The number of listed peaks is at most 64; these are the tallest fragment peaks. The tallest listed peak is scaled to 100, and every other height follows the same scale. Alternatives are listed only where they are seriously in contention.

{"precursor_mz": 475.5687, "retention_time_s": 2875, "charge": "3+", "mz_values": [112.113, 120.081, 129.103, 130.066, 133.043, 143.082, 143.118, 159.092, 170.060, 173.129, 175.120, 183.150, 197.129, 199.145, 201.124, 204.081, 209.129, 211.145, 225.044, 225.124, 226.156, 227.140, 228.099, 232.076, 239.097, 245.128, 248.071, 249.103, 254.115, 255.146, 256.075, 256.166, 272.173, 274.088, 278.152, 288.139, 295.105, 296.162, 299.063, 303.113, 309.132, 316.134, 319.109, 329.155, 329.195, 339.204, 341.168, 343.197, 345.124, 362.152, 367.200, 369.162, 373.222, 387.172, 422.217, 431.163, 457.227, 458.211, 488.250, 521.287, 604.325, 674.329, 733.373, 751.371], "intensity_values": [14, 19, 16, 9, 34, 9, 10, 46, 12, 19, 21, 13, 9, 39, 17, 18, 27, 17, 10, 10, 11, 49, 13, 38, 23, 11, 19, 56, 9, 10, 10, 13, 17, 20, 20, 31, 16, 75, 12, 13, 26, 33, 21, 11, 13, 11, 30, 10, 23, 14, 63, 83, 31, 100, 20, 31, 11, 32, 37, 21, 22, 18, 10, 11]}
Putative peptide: NH(cam)IVTEWDTPR [possible, 45%]; (cam)-NHIVTEWDTPR [unlikely, 30%]; anything else [unlikely, 25%]
Matched peaks, taking the likeliest candidate: immonium W 159.092, y4 488.250, y3 373.222, b2 309.132, b5-H2O 604.325, y1 175.120, b4 521.287, b3 422.217, y5 674.329, y2 272.173, y5-NH3++ 329.155, b6 751.371, b6-H2O 733.373, y2-NH3 255.146

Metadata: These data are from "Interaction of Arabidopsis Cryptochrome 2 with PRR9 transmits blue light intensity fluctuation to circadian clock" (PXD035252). Taxon: Arabidopsis thaliana. Experimental condition: genotype: PRR9:PRR9-GFP transgenic; material: seedlings; treatment: blue light 40 µmol m-2 s-1; time: 5 h blue light from ZT0 (ZT5); medium: MS medium with 3% sucrose; extract: GFP-Trap immunoprecipitation of PRR9-GFP, on-bead trypsin digest. The sample was digested using trypsin. The spectra come from Orbitrap Fusion Lumos, and fragmentation was by HCD.